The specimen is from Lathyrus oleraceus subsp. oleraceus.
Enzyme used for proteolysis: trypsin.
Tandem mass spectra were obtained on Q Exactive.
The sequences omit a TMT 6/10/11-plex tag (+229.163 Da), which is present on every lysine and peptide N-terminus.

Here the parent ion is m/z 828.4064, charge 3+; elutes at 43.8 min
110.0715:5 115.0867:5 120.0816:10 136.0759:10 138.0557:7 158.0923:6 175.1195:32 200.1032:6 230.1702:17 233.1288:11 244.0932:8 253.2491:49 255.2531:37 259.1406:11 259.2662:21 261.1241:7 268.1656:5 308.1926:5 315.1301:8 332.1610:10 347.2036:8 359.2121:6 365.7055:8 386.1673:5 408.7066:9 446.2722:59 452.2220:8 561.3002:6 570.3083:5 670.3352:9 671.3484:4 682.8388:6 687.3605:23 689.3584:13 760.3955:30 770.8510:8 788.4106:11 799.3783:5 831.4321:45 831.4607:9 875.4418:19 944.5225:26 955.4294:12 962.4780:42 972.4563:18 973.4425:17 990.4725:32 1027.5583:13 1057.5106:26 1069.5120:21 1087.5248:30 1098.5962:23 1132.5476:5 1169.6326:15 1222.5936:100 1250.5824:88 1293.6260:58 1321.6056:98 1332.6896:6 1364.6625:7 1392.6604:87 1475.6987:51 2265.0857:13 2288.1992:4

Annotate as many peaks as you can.
136.0759 is imm. Y; 158.0923 is y1-NH3; 175.1195 is y1; 200.1032 is internal-AQ; 230.1702 is cleaved tag; 233.1288 is internal-PY-CO; 244.0932 is internal-QD; 259.1406 is y2-NH3; 261.1241 is internal-PY; 315.1301 is internal-AQD; 332.1610 is internal-PYA; 347.2036 is y3; 386.1673 is internal-AAQD; 408.7066 is b5++; 446.2722 is y4; 452.2220 is b6++; 561.3002 is y5; 670.3352 is b4-NH3; 671.3484 is y6-H2O; 687.3605 is b4; 689.3584 is y6; 760.3955 is y7; 799.3783 is b5-NH3; 831.4321 is y8; 944.5225 is y9; 962.4780 is a7; 972.4563 is b7-H2O; 973.4425 is b7-NH3; 990.4725 is b7; 1027.5583 is y10-CH4SO; 1069.5120 is b8-H2O; 1087.5248 is b8; 1098.5962 is y11-CH4SO; 1169.6326 is y12-CH4SO; 1222.5936 is a9; 1250.5824 is b9; 1332.6896 is y13-CH4SO; 1364.6625 is a11; 1392.6604 is b11; 1475.6987 is b12-CH4SO

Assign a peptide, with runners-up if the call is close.
ADRDESSPYAAM[Oxidation]LAAQDVATR (very strong, 99%)

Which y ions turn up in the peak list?
y1, y3, y4, y5, y6, y7, y8 and y9.

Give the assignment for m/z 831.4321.
m/z 831.4321 is assigned as y8, that is, the last 8 residues (AAQDVATR), charge 1+.